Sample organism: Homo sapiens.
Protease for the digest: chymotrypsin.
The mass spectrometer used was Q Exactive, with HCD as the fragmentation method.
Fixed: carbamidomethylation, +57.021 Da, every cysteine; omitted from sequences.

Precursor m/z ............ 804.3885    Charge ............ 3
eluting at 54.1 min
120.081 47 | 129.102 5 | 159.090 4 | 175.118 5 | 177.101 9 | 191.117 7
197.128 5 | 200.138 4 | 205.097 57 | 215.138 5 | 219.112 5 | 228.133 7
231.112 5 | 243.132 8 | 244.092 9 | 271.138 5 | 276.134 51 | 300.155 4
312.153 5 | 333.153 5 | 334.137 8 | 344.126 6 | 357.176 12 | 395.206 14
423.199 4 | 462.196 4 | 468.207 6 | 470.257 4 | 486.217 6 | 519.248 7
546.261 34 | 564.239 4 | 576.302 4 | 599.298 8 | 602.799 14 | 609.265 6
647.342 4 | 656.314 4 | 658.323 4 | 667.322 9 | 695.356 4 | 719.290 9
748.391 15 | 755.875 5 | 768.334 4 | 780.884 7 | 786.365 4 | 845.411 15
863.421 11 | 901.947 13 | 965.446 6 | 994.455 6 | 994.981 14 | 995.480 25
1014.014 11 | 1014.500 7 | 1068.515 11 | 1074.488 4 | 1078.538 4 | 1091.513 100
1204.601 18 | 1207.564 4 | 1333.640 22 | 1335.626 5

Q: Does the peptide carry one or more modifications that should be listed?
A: Modifications to report: none.

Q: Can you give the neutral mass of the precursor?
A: 2410.144 Da, i.e. (m/z − 1.00728) × 3.

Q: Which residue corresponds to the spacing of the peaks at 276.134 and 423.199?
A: The spacing of 147.065 matches phenylalanine (F), whose residue mass is 147.068.

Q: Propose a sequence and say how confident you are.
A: FGAFGEIENIELPMDTKTNER
Posterior probability: 0.99

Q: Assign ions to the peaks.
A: 120.081 [Imm-F], 175.118 [y1], 177.101 [a2], 191.117 [internal AF-CO], 200.138 [internal NI-CO], 205.097 [b2], 215.138 [internal EI-CO], 219.112 [internal AF], 228.133 [internal NI], 243.132 [internal EI], 244.092 [internal EN], 276.134 [b3], 300.155 [internal GEI], 333.153 [internal GAFG], 334.137 [internal FGE], 344.126 [internal PMD], 357.176 [internal IEN], 395.206 [a4], 423.199 [b4], 470.257 [internal IENI], 486.217 [internal EIEN], 519.248 [y4], 546.261 [y9(2+)], 602.799 [y10(2+)], 609.265 [b6], 647.342 [y5], 658.323 [y11-H2O(2+)], 667.322 [y11(2+)], 748.391 [y6], 780.884 [y13(2+)], 845.411 [y14(2+)], 863.421 [y7], 901.947 [y15(2+)], 965.446 [b9], 994.455 [y8], 994.981 [y17(2+)], 995.480 [y17(2+) 13C], 1068.515 [y18(2+)], 1074.488 [y9-NH3], 1091.513 [y9], 1204.601 [y10], 1207.564 [b11], 1333.640 [y11]

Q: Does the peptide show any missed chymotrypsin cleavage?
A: 2, on the C-terminal side of F1 and F4.

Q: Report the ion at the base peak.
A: At m/z 1091.513 the ion is y9, which denotes the last 9 residues (PMDTKTNER), charge 1+.